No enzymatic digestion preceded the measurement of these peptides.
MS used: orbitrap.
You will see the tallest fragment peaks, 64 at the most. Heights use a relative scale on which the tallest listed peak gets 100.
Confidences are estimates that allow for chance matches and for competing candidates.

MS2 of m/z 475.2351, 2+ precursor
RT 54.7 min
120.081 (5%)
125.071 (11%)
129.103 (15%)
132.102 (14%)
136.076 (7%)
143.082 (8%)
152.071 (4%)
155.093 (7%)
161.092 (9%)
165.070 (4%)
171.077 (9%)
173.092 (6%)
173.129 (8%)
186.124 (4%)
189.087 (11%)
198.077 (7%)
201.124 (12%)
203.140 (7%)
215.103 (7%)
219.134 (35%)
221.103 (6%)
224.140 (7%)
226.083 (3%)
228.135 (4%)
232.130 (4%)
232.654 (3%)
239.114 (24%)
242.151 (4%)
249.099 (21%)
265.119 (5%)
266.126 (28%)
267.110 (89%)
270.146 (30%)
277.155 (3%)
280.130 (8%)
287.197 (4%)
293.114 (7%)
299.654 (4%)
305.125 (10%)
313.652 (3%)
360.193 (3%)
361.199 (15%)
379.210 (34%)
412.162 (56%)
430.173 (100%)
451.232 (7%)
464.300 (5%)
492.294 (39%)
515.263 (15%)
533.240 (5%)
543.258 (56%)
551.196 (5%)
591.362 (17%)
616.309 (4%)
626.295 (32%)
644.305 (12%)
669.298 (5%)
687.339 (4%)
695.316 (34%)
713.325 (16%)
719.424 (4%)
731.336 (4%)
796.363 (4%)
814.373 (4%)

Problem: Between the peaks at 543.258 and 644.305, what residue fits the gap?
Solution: For a gap of 101.047, the match is threonine (T), with residue mass 101.048.

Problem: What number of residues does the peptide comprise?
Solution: 8 residues long.

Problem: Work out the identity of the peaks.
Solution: 219.13 (y2 +TV), 267.11 (b2 +HE), 430.17 (b3 +Y), 543.26 (b4 +L), 644.31 (b5 +T), 731.34 (b6 +S), 201.12 (y2-H2O), 249.10 (b2-H2O), 412.16 (b3-H2O), 626.30 (b5-H2O), 313.65 (b5-H2O^2), 713.33 (b6-H2O), 814.37 (b7-H2O), 239.11 (a2), 515.26 (a4), 616.31 (a5), 161.09 (internal TS-CO), 171.08 (internal TS-H2O), 189.09 (internal TS), 265.12 (internal EY-CO), 277.16 (internal YL), 293.11 (internal EY), 136.08 (imm(Y))

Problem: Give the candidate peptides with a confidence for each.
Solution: {"HEYLTSTV": "confident"}

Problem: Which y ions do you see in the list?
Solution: y2.

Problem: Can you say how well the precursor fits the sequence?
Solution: The deviation from the calculated m/z of 475.2349 is +0.4 ppm.

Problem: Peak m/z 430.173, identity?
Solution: The peak at m/z 430.173 is assigned to b3, which represents the first 3 residues (HEY), charge 1+.

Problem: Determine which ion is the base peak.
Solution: m/z 430.173 is identified as b3, representing the first 3 residues (HEY), charge 1+.